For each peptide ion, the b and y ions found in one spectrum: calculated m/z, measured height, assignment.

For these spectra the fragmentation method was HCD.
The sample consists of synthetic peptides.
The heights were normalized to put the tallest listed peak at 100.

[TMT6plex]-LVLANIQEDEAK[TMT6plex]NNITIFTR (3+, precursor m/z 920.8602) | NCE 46
	175.119 27 <y1>
	276.167 7 <y2>
	343.254 100 <b1>
	423.235 8 <y3>
	442.323 73 <b2>
	536.319 7 <y4>
	555.407 42 <b3>
	626.444 26 <b4>
	637.367 7 <y5>
	703.919 2 <y10^2>
	740.487 30 <b5>
	750.451 4 <y6>
	768.441 2 <y11^2>
	853.571 5 <b6>
	864.494 4 <y7>
	978.537 3 <y8>
	981.629 1 <b7>
	1225.699 1 <b9>

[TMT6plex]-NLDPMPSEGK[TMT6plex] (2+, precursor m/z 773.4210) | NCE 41
	344.213 66 <b1>
	373.716 2 <y5^2>
	376.276 12 <y1>
	433.297 30 <y2>
	457.297 22 <b2>
	562.340 11 <y3>
	572.324 100 <b3>
	649.372 8 <y4>
	669.377 9 <b4>
	746.425 69 <y5>
	800.417 8 <b5>
	877.465 9 <y6>
	974.518 30 <y7>
	1089.545 2 <y8>

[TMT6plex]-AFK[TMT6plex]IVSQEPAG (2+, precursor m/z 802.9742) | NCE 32
	147.076 5 <y2>
	244.129 40 <y3>
	301.207 5 <b1>
	373.172 3 <y4>
	448.276 2 <b2>
	509.347 20 <b5^2>
	552.863 13 <b6^2>
	616.892 25 <b7^2>
	681.413 100 <b8^2>
	729.940 16 <b9^2>
	765.458 13 <b10^2>
	805.534 8 <b3>
	918.618 11 <b4>
	1017.686 13 <b5>
	1104.718 7 <b6>
	1157.673 2 <y9>
	1232.777 9 <b7>
	1304.741 2 <y10>
	1361.819 26 <b8>

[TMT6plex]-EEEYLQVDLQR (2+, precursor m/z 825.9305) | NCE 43
	175.119 72 <y1>
	303.178 14 <y2>
	359.213 36 <b1>
	416.262 100 <y3>
	488.255 38 <b2>
	531.289 9 <y4>
	617.298 84 <b3>
	630.357 5 <y5>
	758.416 6 <y6>
	780.361 84 <b4>
	871.500 6 <y7>
	893.445 38 <b5>
	1021.504 21 <b6>
	1034.563 10 <y8>
	1120.572 4 <b7>
	1163.605 8 <y9>
	1235.599 12 <b8>
	1292.648 10 <y10>

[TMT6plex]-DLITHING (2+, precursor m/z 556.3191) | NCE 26
	190.082 4 <y2>
	303.166 7 <y3>
	405.240 100 <b5^2>
	440.225 4 <y4>
	458.281 2 <b2>
	461.782 51 <b6^2>
	518.803 41 <b7^2>
	541.273 4 <y5>
	571.365 8 <b3>
	672.413 29 <b4>
	809.472 32 <b5>
	922.556 4 <b6>

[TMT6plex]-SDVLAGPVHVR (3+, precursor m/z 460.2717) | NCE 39
	175.119 20 <y1>
	206.127 7 <y3^2>
	255.661 2 <y4^2>
	274.187 9 <y2>
	304.187 20 <y5^2>
	317.202 2 <b1>
	332.698 22 <y6^2>
	368.217 4 <y7^2>
	411.246 36 <y3>
	432.229 80 <b2>
	510.315 18 <y4>
	531.298 100 <b3>
	607.367 24 <y5>
	644.382 41 <b4>
	664.389 36 <y6>
	715.419 7 <b5>
	735.426 31 <y7>
	772.440 9 <b6>
	848.510 2 <y8>

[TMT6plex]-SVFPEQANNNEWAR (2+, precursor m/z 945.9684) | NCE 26
	175.119 16 <y1>
	246.156 4 <y2>
	317.202 27 <b1>
	416.271 60 <b2>
	432.235 17 <y3>
	561.278 2 <y4>
	563.339 100 <b3>
	664.803 8 <y11^2>
	675.321 4 <y5>
	738.337 9 <y12^2>
	789.434 14 <b5>
	903.407 7 <y7>
	917.493 11 <b6>
	974.444 8 <y8>
	988.530 7 <b7>
	1102.502 13 <y9>
	1328.598 63 <y11>
	1459.702 9 <b11>
	1475.666 24 <y12>
	1574.735 7 <y13>
	1645.781 1 <b12>
	1716.818 4 <b13>

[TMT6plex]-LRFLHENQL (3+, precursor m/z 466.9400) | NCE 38
	132.102 12 <y1>
	250.181 9 <b2^2>
	323.716 8 <b3^2>
	343.254 3 <b1>
	380.258 20 <b4^2>
	448.787 100 <b5^2>
	513.308 46 <b6^2>
	570.330 50 <b7^2>
	634.359 5 <b8^2>
	646.424 2 <b3>
	759.508 8 <b4>
	896.567 1 <b5>

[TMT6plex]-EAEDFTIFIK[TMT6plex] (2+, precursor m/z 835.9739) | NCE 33
	359.213 42 <b1>
	376.276 87 <y1>
	430.250 21 <b2>
	489.360 39 <y2>
	559.292 27 <b3>
	636.428 65 <y3>
	674.319 100 <b4>
	749.512 24 <y4>
	821.388 27 <b5>
	850.560 22 <y5>
	922.436 42 <b6>
	997.628 47 <y6>
	1035.520 40 <b7>
	1112.655 15 <y7>
	1182.588 36 <b8>
	1241.698 10 <y8>
	1295.672 22 <b9>
	1312.735 16 <y9>

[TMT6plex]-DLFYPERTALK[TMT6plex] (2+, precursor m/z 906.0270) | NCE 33
	345.197 24 <b1>
	376.276 21 <y1>
	409.276 6 <y5^2>
	458.281 16 <b2>
	489.360 6 <y2>
	522.324 5 <y7^2>
	560.397 6 <y3>
	603.856 5 <y8^2>
	605.350 24 <b3>
	661.445 6 <y4>
	661.851 2 <b9^2>
	677.390 2 <y9^2>
	718.393 5 <b10^2>
	733.932 100 <y10^2>
	768.413 21 <b4>
	817.546 8 <y5>
	946.588 2 <y6>
	994.508 3 <b6>
	1043.641 16 <y7>
	1150.609 2 <b7>
	1206.704 9 <y8>
	1353.773 6 <y9>
	1435.778 2 <b10>
	1466.857 5 <y10>